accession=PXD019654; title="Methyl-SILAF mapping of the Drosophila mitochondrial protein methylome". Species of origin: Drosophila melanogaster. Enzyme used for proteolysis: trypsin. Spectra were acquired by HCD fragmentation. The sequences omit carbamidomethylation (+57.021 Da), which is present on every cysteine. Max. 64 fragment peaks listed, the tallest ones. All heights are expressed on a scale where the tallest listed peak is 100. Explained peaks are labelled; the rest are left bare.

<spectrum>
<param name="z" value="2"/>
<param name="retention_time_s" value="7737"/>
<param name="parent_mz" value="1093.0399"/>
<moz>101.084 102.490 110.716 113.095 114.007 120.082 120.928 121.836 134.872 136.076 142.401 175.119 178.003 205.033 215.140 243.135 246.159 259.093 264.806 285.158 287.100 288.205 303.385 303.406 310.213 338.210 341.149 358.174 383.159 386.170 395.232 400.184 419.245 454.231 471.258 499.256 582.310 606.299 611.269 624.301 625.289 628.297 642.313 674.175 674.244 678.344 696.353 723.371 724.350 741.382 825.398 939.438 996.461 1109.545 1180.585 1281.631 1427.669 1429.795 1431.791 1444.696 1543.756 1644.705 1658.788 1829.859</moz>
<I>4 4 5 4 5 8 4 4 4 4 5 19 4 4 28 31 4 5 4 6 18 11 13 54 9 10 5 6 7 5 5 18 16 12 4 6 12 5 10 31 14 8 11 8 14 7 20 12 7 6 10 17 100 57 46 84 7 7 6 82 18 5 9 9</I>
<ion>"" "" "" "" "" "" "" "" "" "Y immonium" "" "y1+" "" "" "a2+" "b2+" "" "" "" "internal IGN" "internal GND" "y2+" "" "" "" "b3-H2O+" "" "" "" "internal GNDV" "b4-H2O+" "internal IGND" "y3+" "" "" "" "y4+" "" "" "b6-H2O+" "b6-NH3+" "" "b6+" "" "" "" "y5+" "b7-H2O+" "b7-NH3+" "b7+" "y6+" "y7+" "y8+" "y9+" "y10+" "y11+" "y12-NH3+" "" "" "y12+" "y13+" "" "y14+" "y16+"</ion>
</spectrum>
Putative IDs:
1. ELIGNDVYTALGNENYMIR, 99%
PTMs: none
Formula: C95H149N25O32S
Error: +6.0 ppm
Share of listed intensity explained: 74%
Bonds covered: 16 of 18
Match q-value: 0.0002
Neutral mass: 2184.065 Da
Stretches of unproven order: E1-L2, G4-N5